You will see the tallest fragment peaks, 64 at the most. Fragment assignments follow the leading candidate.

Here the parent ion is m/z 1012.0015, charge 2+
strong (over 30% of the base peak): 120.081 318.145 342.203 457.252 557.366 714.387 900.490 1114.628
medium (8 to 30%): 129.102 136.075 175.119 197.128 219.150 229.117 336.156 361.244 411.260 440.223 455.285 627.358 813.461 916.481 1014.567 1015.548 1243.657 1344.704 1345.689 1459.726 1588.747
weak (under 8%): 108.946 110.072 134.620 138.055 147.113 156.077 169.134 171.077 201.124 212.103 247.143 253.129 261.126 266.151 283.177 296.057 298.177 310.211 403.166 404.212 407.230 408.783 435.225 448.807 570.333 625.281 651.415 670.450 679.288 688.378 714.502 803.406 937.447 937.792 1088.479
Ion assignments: 457.252 -> y4; 900.490 -> y9; 120.081 -> imm. F; 714.387 -> y7; 1114.628 -> y11; 318.145 -> b3-H2O; 229.117 -> VE internal; 627.358 -> y6; 336.156 -> b3; 813.461 -> y8; 1344.704 -> y13; 175.119 -> y1; 440.223 -> y4-NH3; 1459.726 -> y14; 1243.657 -> y12; 219.150 -> FV-CO internal; 435.225 -> b4; 201.124 -> LS internal; 570.333 -> y5; 407.230 -> a4; 212.103 -> PN internal; 247.143 -> FV internal; 171.077 -> b2-H2O; 679.288 -> b6
Call: TSFVEDTETLSVSGIPNAR, 99%
Modifications: none
Chemical formula: C86H139N23O33
Calculated monoisotopic mass: 2021.9906 Da
Error: -1.0 ppm
Protein match: Centrosomal protein of 95 kDa (CEP95, Q96GE4)
Location: 233-251
Observed mass: 2021.988 Da

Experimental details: The sample was obtained from Homo sapiens. Centrosomes purified from human material in two independent preparations; proteins analysed by nanoLC-MS/MS on a Q Exactive. Experimental condition: material: purified centrosomes; extract: centrosome fraction; method: nanoLC-MS/MS, Q Exactive. Digestion: trypsin. Fragmentation type: HCD.